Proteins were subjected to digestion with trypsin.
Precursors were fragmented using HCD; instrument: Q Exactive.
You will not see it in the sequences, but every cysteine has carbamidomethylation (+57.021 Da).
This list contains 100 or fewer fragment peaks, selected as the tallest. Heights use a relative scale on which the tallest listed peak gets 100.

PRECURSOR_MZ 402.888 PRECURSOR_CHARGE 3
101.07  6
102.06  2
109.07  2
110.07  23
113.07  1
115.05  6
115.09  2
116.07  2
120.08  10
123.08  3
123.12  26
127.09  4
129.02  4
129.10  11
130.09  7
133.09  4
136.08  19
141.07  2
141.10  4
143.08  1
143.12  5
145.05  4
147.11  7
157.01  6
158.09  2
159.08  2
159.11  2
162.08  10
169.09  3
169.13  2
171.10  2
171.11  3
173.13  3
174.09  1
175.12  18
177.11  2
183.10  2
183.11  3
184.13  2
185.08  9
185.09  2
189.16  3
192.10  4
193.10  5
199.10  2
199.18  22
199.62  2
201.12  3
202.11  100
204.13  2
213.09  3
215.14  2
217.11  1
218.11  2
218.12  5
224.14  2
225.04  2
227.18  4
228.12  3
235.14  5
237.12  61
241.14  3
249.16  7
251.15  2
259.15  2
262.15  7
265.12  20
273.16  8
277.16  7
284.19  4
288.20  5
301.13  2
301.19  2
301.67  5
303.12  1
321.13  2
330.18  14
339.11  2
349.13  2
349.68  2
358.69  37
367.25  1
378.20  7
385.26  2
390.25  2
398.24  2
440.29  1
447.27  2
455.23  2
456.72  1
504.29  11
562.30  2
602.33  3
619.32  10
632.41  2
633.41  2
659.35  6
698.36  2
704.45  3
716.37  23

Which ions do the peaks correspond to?
ion	m/z
y1	175.12
y2	262.15
y3	504.29
y4	619.32
y5	716.37
y5^2	358.69
y6^3	277.16
b2	265.12
b3	378.20
y1-NH3	158.09
y5-H2O	698.36
y5-H2O^2	349.68
a2	237.12
int. PDK(+114.04)	455.23
Y immonium	136.08

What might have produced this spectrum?
TYLLPDK(+114.04)SR (99%)